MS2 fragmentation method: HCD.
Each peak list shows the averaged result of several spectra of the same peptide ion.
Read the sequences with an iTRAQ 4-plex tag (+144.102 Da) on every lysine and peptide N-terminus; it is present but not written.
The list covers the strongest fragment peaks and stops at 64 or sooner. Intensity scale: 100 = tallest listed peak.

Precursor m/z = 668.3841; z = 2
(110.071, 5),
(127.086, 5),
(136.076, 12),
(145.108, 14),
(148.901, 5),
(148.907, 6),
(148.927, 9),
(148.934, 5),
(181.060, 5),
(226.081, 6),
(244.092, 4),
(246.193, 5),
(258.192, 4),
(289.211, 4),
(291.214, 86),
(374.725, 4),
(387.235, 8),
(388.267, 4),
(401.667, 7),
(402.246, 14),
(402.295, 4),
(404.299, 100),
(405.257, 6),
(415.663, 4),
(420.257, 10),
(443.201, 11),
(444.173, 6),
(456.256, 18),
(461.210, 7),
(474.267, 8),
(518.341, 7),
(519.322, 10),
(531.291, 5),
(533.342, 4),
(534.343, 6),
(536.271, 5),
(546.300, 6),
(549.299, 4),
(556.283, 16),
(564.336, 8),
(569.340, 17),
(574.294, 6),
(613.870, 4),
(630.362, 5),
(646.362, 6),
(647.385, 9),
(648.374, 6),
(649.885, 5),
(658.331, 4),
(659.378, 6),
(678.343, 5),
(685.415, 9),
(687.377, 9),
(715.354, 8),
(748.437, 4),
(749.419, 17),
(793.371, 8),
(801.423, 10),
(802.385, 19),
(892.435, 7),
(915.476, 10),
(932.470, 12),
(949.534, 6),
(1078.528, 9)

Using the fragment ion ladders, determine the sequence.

The precursor, m/z 668.3841 with charge state 2+, has neutral mass 1334.754 Da.

The y ladder begins at 19.018 (water plus a proton) and is read from the C-terminus:
y1 291.214: +272.196 = K(+144.10)
y2 404.299: +113.085 = L/I
y3 519.322: +115.023 = D
y4 648.374: +129.052 = E
y5 749.419: +101.045 = T
y7 949.534: +200.115 = a gap, perhaps L/I + S, or T + V
From the last y ion up to MH+: 386.23 = a gap, perhaps E + L/I, after taking off the terminal +144.10

b ions: N-terminus first, starting mass one proton (1.007):
b1 258.192: +257.185 = L/I with the terminal +144.10
b2 387.235: +129.043 = E
b3 474.267: +87.032 = S
b 932.470: +458.203 = unidentified residues
(MH+ - H2O) less the final b ion: 385.28 = a gap, perhaps K(+144.10) + L/I

Across the two ladders, b 474.267 to the complement of y 749.419: 113.08 = L/I

IESITEDIK matches; calculated mass 1334.754 Da. The mass differences alone cannot distinguish L from I.

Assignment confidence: firm, 99%
What each peak is: tag ion (145.108), b1 (258.192), y1 (291.214), b2 (387.235), y2 (404.299), b3-H2O (456.256), b3 (474.267), y3 (519.322), b4-H2O (569.340), y4-H2O (630.362), y4 (648.374), precursor-H2O^2 (659.378), y5 (749.419), b7 (932.470), y7 (949.534)